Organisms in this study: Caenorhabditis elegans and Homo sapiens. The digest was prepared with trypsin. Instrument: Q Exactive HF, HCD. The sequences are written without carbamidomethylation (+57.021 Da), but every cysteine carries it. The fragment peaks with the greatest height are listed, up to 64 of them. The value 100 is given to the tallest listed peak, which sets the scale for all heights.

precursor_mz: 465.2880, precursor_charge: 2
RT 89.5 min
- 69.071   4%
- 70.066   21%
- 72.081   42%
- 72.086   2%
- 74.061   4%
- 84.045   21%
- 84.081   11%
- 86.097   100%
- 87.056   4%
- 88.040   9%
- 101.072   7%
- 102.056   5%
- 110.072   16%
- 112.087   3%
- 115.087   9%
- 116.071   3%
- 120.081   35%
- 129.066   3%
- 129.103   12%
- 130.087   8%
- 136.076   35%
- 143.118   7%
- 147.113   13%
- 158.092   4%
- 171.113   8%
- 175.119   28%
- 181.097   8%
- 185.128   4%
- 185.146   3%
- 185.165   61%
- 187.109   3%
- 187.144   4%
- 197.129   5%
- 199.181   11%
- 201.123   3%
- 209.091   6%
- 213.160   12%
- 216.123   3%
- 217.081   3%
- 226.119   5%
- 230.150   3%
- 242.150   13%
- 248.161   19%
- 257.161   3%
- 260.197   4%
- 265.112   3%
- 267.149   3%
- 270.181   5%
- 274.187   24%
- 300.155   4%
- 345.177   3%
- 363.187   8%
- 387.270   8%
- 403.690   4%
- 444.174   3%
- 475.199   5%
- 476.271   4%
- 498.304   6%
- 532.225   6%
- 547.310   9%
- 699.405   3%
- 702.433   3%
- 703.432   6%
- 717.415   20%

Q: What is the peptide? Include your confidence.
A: VIGIALDTK
Estimated probability: 99%

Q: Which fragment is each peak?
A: imm. V at 72.081, imm. T at 74.061, imm. K-17 at 84.081, imm. L/I at 86.097, imm. D at 88.040, y1-18 at 129.103, y1-17 at 130.087, internal IG-28 at 143.118, y1 at 147.113, internal IG at 171.113, internal IA at 185.128, a2 at 185.165, b2 at 213.160, internal DT at 217.081, y2-18 at 230.150, internal GIA at 242.150, y2 at 248.161, b3 at 270.181, internal ALD at 300.155, y3-18 at 345.177, y3 at 363.187, y4 at 476.271, y5 at 547.310, y7-18 at 699.405, y7 at 717.415

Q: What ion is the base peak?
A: m/z 86.097 is assigned as imm. L/I, that is, the immonium ion of leucine or isoleucine.

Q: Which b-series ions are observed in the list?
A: b2 and b3.

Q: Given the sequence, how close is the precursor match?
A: Since the calculated m/z is 465.2869, the error works out to +2.3 ppm.

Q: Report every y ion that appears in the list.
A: y1, y2, y3, y4, y5 and y7.